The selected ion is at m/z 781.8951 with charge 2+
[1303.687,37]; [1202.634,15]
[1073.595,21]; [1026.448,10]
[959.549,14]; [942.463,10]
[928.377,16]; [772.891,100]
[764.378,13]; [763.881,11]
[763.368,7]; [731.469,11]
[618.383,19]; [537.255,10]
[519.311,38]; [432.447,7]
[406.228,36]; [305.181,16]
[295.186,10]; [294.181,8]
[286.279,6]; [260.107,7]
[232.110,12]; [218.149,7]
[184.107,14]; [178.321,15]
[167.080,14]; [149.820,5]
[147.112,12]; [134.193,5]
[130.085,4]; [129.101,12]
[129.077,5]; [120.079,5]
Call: QMTENNNLVITSAK
Estimated confidence: almost certain, 99%
Mods: none; Chemical formula: C64H111N19O24S; Calculated monoisotopic mass: 1561.7770 Da; Error: -0.9 ppm; Share of listed intensity explained: 71%; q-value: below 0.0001; Peptide ends: one end was not made by the enzyme
Assignments:
147.112	y(1)
218.149	y(2)
305.181	y(3)
406.228	y(4)
519.311	y(5)
618.383	y(6)
731.469	y(7)
959.549	y(9)
1073.595	y(10)
1202.634	y(11)
1303.687	y(12)
260.107	b(2)
129.101	y(1)-H2O
130.085	y(1)-NH3
928.377	b(8)-NH3
232.110	a(2)
772.891	precursor-H2O 2+

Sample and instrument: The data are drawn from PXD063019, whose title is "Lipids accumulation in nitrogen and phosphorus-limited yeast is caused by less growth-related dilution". Species in the dataset: Yarrowia lipolytica and Rhodotorula toruloides. The sample: strain: IFO0880; material: cells; method: label-free data-dependent acquisition, Orbitrap Fusion Lumos. Proteolytic enzyme: trypsin. Acquired with HCD fragmentation.